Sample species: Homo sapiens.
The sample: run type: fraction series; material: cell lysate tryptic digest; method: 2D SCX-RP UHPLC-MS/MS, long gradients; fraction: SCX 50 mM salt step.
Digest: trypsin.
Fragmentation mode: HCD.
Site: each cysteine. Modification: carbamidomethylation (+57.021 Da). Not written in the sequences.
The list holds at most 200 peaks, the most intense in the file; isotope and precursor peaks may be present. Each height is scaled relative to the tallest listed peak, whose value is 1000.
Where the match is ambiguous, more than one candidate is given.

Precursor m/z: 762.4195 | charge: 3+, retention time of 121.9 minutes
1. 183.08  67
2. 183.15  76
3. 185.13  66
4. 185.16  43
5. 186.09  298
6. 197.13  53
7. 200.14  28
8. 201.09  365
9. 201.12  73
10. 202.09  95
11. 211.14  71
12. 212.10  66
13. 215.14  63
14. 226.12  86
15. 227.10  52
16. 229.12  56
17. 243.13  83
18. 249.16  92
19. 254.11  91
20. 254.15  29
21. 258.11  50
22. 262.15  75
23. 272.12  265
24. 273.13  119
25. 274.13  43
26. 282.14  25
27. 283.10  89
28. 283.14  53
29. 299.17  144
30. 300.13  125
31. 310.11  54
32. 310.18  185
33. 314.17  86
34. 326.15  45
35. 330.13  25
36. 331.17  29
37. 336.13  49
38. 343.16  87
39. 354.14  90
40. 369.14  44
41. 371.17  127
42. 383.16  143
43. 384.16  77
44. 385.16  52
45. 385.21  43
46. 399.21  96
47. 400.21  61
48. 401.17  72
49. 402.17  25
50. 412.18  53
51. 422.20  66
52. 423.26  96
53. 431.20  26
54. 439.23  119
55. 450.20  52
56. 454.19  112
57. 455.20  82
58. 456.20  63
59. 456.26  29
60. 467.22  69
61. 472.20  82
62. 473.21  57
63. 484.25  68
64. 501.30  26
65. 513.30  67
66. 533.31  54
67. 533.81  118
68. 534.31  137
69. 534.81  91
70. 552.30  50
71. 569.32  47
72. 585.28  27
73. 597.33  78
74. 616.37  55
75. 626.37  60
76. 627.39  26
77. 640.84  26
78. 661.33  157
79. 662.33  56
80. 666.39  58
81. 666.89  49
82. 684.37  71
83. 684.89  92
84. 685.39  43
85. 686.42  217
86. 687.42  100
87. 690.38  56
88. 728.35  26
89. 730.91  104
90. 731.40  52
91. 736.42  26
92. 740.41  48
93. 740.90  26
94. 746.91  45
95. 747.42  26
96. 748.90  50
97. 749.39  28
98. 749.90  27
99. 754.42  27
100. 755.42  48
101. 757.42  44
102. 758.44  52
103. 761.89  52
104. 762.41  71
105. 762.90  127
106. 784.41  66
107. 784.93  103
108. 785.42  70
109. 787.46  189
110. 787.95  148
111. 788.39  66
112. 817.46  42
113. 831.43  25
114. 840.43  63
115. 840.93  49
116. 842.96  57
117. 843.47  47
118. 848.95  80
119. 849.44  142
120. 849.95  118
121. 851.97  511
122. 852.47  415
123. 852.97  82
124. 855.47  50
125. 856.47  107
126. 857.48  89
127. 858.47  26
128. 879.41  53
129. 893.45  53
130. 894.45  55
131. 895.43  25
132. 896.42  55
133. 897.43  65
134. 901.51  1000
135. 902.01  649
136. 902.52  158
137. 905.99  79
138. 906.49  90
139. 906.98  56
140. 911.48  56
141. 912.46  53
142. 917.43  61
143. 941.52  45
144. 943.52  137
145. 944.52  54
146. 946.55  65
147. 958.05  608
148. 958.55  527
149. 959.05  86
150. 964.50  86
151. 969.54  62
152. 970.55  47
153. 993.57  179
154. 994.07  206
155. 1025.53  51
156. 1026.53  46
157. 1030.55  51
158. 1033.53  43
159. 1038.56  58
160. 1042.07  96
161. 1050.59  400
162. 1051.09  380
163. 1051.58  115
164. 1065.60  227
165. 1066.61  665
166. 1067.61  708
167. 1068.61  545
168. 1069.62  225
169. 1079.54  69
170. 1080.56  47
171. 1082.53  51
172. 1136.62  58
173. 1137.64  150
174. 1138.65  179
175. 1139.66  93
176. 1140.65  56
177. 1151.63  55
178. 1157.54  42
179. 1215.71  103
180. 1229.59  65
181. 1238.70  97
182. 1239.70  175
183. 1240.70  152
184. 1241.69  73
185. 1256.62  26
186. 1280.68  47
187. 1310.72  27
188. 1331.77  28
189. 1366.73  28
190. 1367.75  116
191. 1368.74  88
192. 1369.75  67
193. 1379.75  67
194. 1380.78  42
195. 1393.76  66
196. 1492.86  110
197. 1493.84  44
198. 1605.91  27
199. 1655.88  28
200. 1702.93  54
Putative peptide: GQNALVELQ(+0.98)TQRPIALELYK
Conf.: high
Chemical formula: C102H169N27O32; Calculated monoisotopic mass: 2284.2427 Da; Mass error: -2.6 ppm; Intensity explained: 36%; From protein: HBS1-like protein (HBS1L, Q9Y450); Precursor neutral mass: 2284.237 Da; Residues whose order the peaks leave open: G1-Q2, T10-R12, P13-I14, A15-L16, Y19-K20
Marked peaks:
186.09  b2
283.10  b3-NH3
299.17  int NAL
300.13  b3
310.18  y2
314.17  int ALE
354.14  b4-NH3
371.17  b4
423.26  y3
456.26  a5
467.22  b5-NH3
484.25  b5
552.30  y4
666.39  y11++
666.89  y11++ M+1
730.91  y12++
736.42  y6
787.46  y13++
787.95  y13++ M+1
842.96  y14-H2O++
843.47  y14-H2O++ M+1
851.97  y14++
852.47  y14++ M+1
852.97  y14++ M+2
901.51  y15++
902.01  y15++ M+1
946.55  y8
958.05  y16++
958.55  y16++ M+1
959.05  y16++ M+2
993.57  y17++
994.07  y17++ M+1
1042.07  y18-NH3++
1050.59  y18++
1051.09  y18++ M+1
1051.58  y18++ M+2
1331.77  y11
1702.93  y14